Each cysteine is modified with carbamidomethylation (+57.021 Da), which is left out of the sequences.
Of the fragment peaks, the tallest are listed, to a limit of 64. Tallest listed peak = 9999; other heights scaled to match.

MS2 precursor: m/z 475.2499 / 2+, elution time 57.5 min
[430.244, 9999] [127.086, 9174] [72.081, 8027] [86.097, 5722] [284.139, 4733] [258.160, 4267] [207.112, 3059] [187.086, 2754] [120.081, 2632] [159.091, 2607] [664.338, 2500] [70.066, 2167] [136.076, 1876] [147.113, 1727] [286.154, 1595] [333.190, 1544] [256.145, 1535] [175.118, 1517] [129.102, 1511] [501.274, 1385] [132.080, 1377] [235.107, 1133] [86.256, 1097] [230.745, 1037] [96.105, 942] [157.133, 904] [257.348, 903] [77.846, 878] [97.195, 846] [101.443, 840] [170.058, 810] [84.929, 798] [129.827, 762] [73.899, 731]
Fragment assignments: 147.11 y_1+ | 333.19 y_2+ | 430.24 y_3+ | 501.27 y_4+ | 664.34 y_5+ | 286.15 b_2+ | 129.10 y_1-H2O+ | 258.16 a_2+ | 207.11 YA-CO internal | 235.11 YA internal | 256.15 PW-CO internal | 284.14 PW internal | 70.07 P immonium | 72.08 V immonium | 136.08 Y immonium | 159.09 W immonium
What it could be: {"VWYAPWK": "99%"}
Modified residues: none; Molecular formula: C50H64N10O9; Mass error: -0.6 ppm; Intensity explained: 60%; Backbone bonds with an ion: 5 of 6; Source protein: Plasma membrane ATPase (ASPBRDRAFT_131155, A0A1L9UCL1); Location: 75-81; Protein's organism: Aspergillus brasiliensis; Order taken from the database: V1-W2

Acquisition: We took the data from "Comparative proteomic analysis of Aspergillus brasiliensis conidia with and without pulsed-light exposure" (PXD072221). Sample species: Aspergillus brasiliensis CBS 101740. The peptides come from proteins digested with trypsin. What were the spectra measured on? Q Exactive HF.